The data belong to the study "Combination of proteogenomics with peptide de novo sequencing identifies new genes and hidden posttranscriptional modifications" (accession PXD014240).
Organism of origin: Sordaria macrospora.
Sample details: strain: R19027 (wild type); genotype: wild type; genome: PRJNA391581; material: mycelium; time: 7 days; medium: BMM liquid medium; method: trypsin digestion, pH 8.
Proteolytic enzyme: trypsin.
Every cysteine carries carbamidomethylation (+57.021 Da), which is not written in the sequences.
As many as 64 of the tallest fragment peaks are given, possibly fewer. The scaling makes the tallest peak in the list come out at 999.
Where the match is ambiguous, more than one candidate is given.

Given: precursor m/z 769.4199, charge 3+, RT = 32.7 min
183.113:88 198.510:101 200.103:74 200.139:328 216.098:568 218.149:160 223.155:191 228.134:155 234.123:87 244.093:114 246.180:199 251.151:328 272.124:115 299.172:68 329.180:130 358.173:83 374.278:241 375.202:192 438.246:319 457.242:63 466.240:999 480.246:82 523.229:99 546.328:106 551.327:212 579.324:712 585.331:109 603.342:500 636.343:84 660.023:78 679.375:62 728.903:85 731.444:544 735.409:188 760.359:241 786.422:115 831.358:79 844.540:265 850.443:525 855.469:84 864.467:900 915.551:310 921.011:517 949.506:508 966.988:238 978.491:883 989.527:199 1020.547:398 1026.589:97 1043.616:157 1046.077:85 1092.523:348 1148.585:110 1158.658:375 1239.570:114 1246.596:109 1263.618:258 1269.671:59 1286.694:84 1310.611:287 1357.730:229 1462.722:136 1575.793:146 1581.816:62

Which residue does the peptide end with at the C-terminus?
K, lysine.

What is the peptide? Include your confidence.
SQLHIGVDVAQDQAIKGGDKVK (prob. 99%)

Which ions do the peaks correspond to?
200.103 [AQ internal], 216.098 [b2], 223.155 [LH-CO internal], 244.093 [QD internal], 246.180 [y2], 251.151 [LH internal], 272.124 [GVD internal], 299.172 [VAQ internal], 329.180 [b3], 358.173 [KGGD internal], 374.278 [y3], 438.246 [a4], 466.240 [b4], 546.328 [y5], 551.327 [a5], 579.324 [b5], 585.331 [y6-H2O], 603.342 [y6], 636.343 [b6], 660.023 [y19^3], 679.375 [y13^2], 728.903 [y14^2], 731.444 [y7], 735.409 [b7], 786.422 [y15^2], 844.540 [y8], 850.443 [b8], 855.469 [y17-H2O^2], 864.467 [y17^2], 915.551 [y9], 921.011 [y18^2], 949.506 [b9], 966.988 [b19^2], 989.527 [y19^2], 1020.547 [b10], 1026.589 [y10-NH3], 1043.616 [y10], 1046.077 [y20^2], 1148.585 [b11], 1158.658 [y11], 1246.596 [b12-NH3], 1263.618 [b12], 1269.671 [y12-NH3], 1286.694 [y12], 1357.730 [y13], 1462.722 [b14], 1575.793 [b15]